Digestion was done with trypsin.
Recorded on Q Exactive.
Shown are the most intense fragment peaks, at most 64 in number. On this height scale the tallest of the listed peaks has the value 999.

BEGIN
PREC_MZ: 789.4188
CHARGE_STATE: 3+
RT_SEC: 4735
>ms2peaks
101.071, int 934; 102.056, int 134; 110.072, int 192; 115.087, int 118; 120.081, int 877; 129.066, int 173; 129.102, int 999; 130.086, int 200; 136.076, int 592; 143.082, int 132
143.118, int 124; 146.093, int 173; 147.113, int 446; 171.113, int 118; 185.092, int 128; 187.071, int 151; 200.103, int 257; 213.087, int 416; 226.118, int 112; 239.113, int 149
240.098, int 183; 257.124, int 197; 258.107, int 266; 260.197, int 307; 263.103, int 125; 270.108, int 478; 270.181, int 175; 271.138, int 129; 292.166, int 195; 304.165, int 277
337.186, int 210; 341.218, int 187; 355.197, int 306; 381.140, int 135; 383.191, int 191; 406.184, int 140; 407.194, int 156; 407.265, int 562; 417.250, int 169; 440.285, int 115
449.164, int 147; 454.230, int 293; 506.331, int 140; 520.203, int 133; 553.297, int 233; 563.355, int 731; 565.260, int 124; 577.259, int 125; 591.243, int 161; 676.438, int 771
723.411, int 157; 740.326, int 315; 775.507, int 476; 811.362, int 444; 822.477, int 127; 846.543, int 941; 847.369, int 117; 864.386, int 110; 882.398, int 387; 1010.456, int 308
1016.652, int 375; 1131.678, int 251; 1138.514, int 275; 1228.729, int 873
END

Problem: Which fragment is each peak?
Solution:
101.071: Imm-Q
102.056: Imm-E
115.087: internal AA-CO
120.081: Imm-F
129.102: y1-H2O
130.086: y1-NH3
136.076: Imm-Y
143.082: internal AA
143.118: internal GL-CO
147.113: y1
171.113: internal GL
185.092: internal PD-CO
187.071: internal GE
200.103: internal AQ
213.087: internal PD
226.118: internal QP
240.098: internal GEA-H2O
257.124: internal QQ
258.107: internal GEA
260.197: y2
263.103: internal DF
270.108: internal PDG
270.181: internal VLG
271.138: internal AAQ
292.166: b2
304.165: internal GVF
341.218: internal GLAV
383.191: internal PDGL
406.184: b7++
407.194: b3
407.265: y3
417.250: internal LGVF
449.164: internal DFGE
454.230: internal PDGLA
506.331: y4
553.297: internal PDGLAV
563.355: y5
676.438: y6
740.326: b6
775.507: y7
811.362: b7
846.543: y8
864.386: b8-H2O
882.398: b8
1010.456: b9
1016.652: y10
1131.678: y11
1138.514: b10
1228.729: y12

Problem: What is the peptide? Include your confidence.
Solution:
  YKDFGEAAQQPDGLAVLGVFLK: 0.99

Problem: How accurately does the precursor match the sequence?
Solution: The calculated value is m/z 789.4179, and the resulting error is +1.2 ppm.

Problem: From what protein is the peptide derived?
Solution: Carbonic anhydrase (CA2, A0A8D0JUY7), residues 172 to 193.

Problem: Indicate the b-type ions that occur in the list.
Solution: b2, b3, b6, b7, b8, b9 and b10.